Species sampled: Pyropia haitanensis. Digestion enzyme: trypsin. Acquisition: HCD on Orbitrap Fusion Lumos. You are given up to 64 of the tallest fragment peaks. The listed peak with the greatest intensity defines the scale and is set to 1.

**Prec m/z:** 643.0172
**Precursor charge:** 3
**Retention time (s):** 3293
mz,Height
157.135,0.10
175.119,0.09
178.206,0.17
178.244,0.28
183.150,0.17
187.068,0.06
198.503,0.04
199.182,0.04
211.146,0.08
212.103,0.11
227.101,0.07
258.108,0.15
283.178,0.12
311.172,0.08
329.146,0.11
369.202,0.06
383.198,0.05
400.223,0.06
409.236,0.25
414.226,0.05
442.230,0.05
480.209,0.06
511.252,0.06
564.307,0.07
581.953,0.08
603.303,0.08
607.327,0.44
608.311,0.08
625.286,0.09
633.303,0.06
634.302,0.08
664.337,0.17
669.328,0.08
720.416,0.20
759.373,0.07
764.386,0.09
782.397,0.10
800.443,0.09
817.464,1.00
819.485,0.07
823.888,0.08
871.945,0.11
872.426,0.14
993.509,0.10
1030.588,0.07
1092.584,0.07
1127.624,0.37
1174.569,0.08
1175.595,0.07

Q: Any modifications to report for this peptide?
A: No, none to report.

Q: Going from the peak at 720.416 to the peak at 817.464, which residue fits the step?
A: With a residue mass of 97.053, proline (P) matches the gap of 97.048.

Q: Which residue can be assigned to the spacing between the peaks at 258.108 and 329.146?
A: gap=71.038; residue=alanine (A); residue mass=71.037

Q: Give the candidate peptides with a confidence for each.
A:
1. ADAALGTSLPGGVPLSTLMR 0.99

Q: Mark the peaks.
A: y1 at 175.119, internal-LP-CO at 183.150, b2 at 187.068, internal-LP at 211.146, internal-PGG at 212.103, b3 at 258.108, internal-PGGV at 311.172, b4 at 329.146, y7-H2O++ at 400.223, y7++ at 409.236, b5 at 442.230, y11++ at 564.307, y5 at 607.327, b8-H2O at 669.328, y6 at 720.416, b9-H2O at 782.397, y7-NH3 at 800.443, y7 at 817.464, b12-H2O at 993.509, y10 at 1030.588, b13-H2O at 1092.584, y11 at 1127.624

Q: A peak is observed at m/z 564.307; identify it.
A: The ion y11++ gives the peak at m/z 564.307; it corresponds to the last 11 residues (PGGVPLSTLMR), charge 2+.

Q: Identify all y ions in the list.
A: y1, y5, y6, y7, y10 and y11.

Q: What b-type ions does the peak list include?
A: b2, b3, b4 and b5.